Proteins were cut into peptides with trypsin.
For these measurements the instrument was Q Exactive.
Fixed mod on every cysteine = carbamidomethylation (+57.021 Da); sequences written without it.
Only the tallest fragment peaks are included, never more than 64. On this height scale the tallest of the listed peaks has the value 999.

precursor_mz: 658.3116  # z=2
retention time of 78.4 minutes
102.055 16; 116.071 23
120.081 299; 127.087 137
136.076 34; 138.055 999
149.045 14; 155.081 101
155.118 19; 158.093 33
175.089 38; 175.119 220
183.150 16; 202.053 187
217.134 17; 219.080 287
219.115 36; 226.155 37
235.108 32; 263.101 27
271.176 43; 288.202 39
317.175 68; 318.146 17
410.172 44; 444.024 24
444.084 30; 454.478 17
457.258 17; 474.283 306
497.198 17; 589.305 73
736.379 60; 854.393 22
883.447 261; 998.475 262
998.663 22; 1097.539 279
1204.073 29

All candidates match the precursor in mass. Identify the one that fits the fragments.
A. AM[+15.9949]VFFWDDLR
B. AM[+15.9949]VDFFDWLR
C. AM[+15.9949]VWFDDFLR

B
Matched fragment ions of the b and y series: 6 for A, 10 for B and 6 for C.

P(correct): 0.99
Assigned peaks:
175.119,y1
288.202,y2
474.283,y3
589.305,y4
736.379,y5
883.447,y6
998.475,y7
1097.539,y8
219.080,b2
318.146,b3
158.093,y1-NH3
271.176,y2-NH3
457.258,y3-NH3
155.081,b2-CH4SO
235.108,internal-DF-CO
263.101,internal-DF
410.172,internal-DFF
120.081,immonium F